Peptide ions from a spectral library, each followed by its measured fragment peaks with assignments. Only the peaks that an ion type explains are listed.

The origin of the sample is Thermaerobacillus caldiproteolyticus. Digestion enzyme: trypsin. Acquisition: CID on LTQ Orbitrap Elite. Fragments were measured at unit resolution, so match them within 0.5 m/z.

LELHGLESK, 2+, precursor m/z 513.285
{215.05, 442} [a2]
{234.07, 784} [y2]
{243.04, 619} [b2]
{356.19, 112} [b3]
{363.20, 58} [y3]
{392.23, 866} [y7^2]
{456.87, 221} [y8^2]
{465.26, 192} [a4]
{476.23, 78} [y4]
{493.26, 430} [b4]
{494.28, 183} [b4 iso1]
{504.50, 612} [precursor-H2O^2]
{533.26, 935} [y5]
{534.23, 207} [y5 iso1]
{550.30, 165} [b5]
{652.37, 62} [y6-H2O]
{663.36, 165} [b6]
{670.36, 999} [y6]
{671.33, 335} [y6 iso1]
{764.41, 99} [a7]
{766.36, 215} [y7-NH3]
{767.39, 128} [y7-NH3 iso1]
{783.42, 936} [y7]
{784.44, 355} [y7 iso1]
{792.47, 959} [b7]
{793.44, 427} [b7 iso1]
{861.52, 76} [b8-H2O]
{879.46, 141} [b8]
{912.52, 77} [y8]
Posterior probability: 0.99

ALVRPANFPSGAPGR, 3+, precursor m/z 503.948
{175.22, 67} [y1]
{185.11, 76} [b2]
{312.13, 373} [y3-NH3 or y7-H2O^2]
{321.24, 860} [y7^2]
{329.16, 180} [y3]
{385.82, 166} [y8-H2O^2]
{394.73, 91} [y8^2]
{400.20, 49} [y4]
{435.29, 999} [b8^2]
{440.44, 66} [b4]
{457.24, 236} [y5]
{458.26, 59} [y5 iso1]
{484.11, 200} [b9^2]
{536.00, 163} [y11^2]
{544.29, 362} [y6]
{591.42, 148} [b12^2 or b6-NH3]
{604.88, 54} [y12-H2O^2]
{641.36, 596} [y7]
{642.50, 123} [y7 iso1]
{663.64, 334} [y13^2]
{722.46, 323} [b7]
{723.53, 110} [b7 iso1]
{869.57, 868} [b8]
{870.53, 341} [b8 iso1]
Posterior probability: 0.99

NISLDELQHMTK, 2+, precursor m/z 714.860
{297.11, 48} [b3-H2O]
{298.10, 167} [b3-NH3]
{379.21, 47} [y3]
{499.34, 159} [y4-NH3]
{516.22, 147} [y4]
{601.43, 364} [y10^2]
{627.26, 48} [y5-NH3]
{644.36, 67} [y5]
{658.12, 76} [y11^2]
{672.38, 60} [b6]
{705.74, 999} [precursor-H2O^2]
{757.44, 80} [y6]
{886.46, 120} [y7]
{1001.49, 211} [y8]
{1002.54, 79} [y8 iso1]
{1032.59, 78} [b9-H2O]
{1114.58, 90} [y9]
{1115.55, 59} [y9 iso1]
{1181.53, 49} [b10]
{1201.61, 276} [y10]
{1202.59, 104} [y10 iso1]
Posterior probability: 0.99

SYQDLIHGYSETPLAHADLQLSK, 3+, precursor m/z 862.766
{456.50, 87} [y8^2]
{476.14, 60} [b4-H2O]
{494.15, 76} [b4]
{579.23, 54} [a5]
{588.37, 180} [y5]
{596.81, 184} [y11^2]
{607.19, 116} [b5]
{647.32, 159} [b11^2 or y12^2]
{703.39, 125} [y6]
{704.33, 73} [y6 iso1]
{720.44, 61} [b6]
{774.34, 341} [y7]
{775.41, 108} [y7 iso1]
{829.53, 86} [b15-H2O^2]
{837.08, 110} [y15^2]
{838.35, 102} [b15^2]
{907.01, 82} [b16^2]
{911.47, 366} [y8]
{912.63, 159} [y8 iso1]
{914.43, 51} [b8]
{934.27, 999} [y17^2]
{982.46, 181} [y9]
{983.52, 106} [y9 iso1]
{990.44, 120} [y18^2]
{1000.40, 186} [b18^2]
{1047.34, 107} [y19^2]
{1095.59, 63} [y10]
{1104.83, 220} [y20^2]
{1120.84, 164} [b20^2]
{1177.27, 107} [b21^2]
{1192.67, 242} [y11]
{1193.64, 118} [y11 iso1]
{1293.65, 148} [y12 or b11]
{1394.61, 112} [b12]
{1395.63, 99} [b12 iso1]
Posterior probability: 0.99

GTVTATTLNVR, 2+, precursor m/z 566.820
{240.18, 65} [b3-H2O]
{274.18, 49} [y2]
{359.18, 110} [b4]
{388.24, 225} [y3]
{389.16, 31} [y3 iso1]
{412.22, 202} [b5-H2O]
{413.23, 39} [b5-H2O iso1]
{430.21, 123} [b5]
{487.96, 130} [y9^2]
{501.36, 217} [y4]
{502.41, 50} [y4 iso1]
{513.34, 60} [b6-H2O]
{531.23, 77} [b6]
{558.02, 999} [precursor-H2O^2]
{602.41, 199} [y5]
{603.38, 48} [y5 iso1]
{614.35, 121} [b7-H2O]
{615.36, 23} [b7-H2O iso1]
{632.37, 51} [b7]
{703.42, 572} [y6]
{704.43, 167} [y6 iso1]
{727.45, 91} [b8-H2O]
{728.39, 24} [b8-H2O iso1]
{745.39, 68} [b8]
{756.50, 30} [y7-H2O]
{774.50, 205} [y7]
{775.45, 78} [y7 iso1]
{841.52, 23} [b9-H2O]
{857.47, 44} [y8-H2O]
{859.54, 37} [b9]
{875.55, 246} [y8]
{876.54, 59} [y8 iso1]
{958.59, 33} [b10]
Posterior probability: 0.99